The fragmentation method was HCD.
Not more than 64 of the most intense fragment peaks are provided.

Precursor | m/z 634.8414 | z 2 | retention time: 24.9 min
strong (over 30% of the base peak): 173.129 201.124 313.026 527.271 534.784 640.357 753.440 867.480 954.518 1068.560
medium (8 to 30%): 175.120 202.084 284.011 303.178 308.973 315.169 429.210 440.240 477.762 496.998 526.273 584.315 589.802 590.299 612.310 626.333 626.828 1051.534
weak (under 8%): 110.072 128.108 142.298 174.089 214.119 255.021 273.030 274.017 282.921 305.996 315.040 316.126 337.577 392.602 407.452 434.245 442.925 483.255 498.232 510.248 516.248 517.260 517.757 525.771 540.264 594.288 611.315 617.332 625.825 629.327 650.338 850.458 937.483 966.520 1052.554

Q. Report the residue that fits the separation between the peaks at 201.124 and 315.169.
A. A residue mass of 114.043, that of asparagine (N), matches the observed gap of 114.045.

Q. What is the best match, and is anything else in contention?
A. TVNSNLISHQR
Confidence: 0.99

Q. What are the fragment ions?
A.
  175.120 y1 +R
  303.178 y2 +Q
  440.240 y3 +H
  527.271 y4 +S
  640.357 y5 +I
  753.440 y6 +L
  867.480 y7 +N
  434.245 y7^2+
  954.518 y8 +S
  477.762 y8^2+
  1068.560 y9 +N
  534.784 y9^2+
  584.315 y10^2+ +V
  201.124 b2 +TV
  315.169 b3 +N
  516.248 b5 +SN
  629.327 b6 +L
  510.248 y4-NH3
  850.458 y7-NH3
  937.483 y8-NH3
  1051.534 y9-NH3
  525.771 y9-H2O^2+
  526.273 y9-NH3^2+
  498.232 b5-H2O
  611.315 b6-H2O
  173.129 a2
  626.333 p-NH3^2+
  174.089 NS-CO internal
  202.084 NS internal
  214.119 VN internal
  316.126 NSN internal
  429.210 NSNL internal
  110.072 immonium H